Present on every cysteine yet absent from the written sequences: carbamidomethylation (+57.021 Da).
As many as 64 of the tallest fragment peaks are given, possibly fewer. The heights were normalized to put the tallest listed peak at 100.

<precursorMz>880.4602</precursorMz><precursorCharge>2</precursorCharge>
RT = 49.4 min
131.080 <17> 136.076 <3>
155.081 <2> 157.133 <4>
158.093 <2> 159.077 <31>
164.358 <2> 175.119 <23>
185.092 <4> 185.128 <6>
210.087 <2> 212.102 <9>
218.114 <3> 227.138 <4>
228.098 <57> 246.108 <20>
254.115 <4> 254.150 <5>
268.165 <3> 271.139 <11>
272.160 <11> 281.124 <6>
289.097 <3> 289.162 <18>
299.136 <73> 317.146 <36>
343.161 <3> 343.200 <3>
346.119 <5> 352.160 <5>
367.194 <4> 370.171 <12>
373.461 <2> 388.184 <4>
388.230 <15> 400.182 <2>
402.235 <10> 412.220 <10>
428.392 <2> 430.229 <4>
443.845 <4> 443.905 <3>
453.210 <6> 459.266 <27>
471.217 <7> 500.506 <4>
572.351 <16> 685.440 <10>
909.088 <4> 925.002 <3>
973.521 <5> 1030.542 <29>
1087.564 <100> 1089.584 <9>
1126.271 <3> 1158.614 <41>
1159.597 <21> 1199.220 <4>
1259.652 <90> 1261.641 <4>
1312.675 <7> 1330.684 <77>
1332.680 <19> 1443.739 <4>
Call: SASAIATAGGCQLLAVNR (confidence 0.99)
PTMs: only the fixed ones; Calculated mass: 1758.9047 Da; Error: +0.7 ppm; Cleavages seen: 15 of 17; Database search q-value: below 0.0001; Protein match: Cyclic nucleotide-binding domain protein (FUT82_03975, A0A0B7GWG4); Position in protein: 257-274; Precursor neutral mass: 1758.906 Da
Peak labels:
131.08 a(2)
157.13 int(AI-CO)
158.09 y(1)-NH3
159.08 b(2)
175.12 y(1)
185.13 int(AI)
218.11 a(3)
228.10 b(3)-H2O
246.11 b(3)
254.15 int(SAI-H2O)
272.16 int(SAI)
289.10 int(CQ)
289.16 y(2)
299.14 b(4)-H2O
317.15 b(4)
343.20 int(ASAI)
346.12 int(GCQ)
388.23 y(3)
402.24 a(5)
412.22 b(5)-H2O
430.23 b(5)
459.27 y(4)
572.35 y(5)
685.44 y(6)
973.52 y(8)
1030.54 y(9)
1087.56 y(10)
1158.61 y(11)
1259.65 y(12)
1312.68 y(13)-H2O
1330.68 y(13)

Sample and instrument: Recorded for this sample: material: cell pellet. The proteins underwent trypsin digestion. The data come from Q Exactive.